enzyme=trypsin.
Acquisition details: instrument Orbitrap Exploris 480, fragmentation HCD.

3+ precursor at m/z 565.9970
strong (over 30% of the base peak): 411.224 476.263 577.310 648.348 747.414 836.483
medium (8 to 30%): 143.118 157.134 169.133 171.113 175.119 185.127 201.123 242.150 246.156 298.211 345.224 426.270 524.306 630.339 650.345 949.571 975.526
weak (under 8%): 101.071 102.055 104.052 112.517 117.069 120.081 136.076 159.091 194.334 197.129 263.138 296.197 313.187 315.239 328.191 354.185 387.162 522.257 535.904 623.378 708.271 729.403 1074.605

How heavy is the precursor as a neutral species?
M = (m/z − 1.00728) × 3 = 1694.969 Da.

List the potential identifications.
  IALQPVVDIVATMVAR (confidence 99%)

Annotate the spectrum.
Imm-Q	101.071
Imm-M	104.052
internal-VA-CO	143.118
a2	157.134
internal-PV-CO	169.133
internal-VA	171.113
y1	175.119
b2	185.127
internal-PV	197.129
internal-LQ	242.150
y2	246.156
internal-PVV	296.197
b3	298.211
internal-ALQ	313.187
y3	345.224
internal-PVVD	411.224
b4	426.270
y4	476.263
internal-PVVDI	524.306
y5	577.310
internal-PVVDIV	623.378
y6-H2O	630.339
y6	648.348
y7-H2O	729.403
y7	747.414
b8	836.483
b9	949.571
y9	975.526
y10	1074.605

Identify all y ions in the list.
y1, y2, y3, y4, y5, y6, y7, y9 and y10.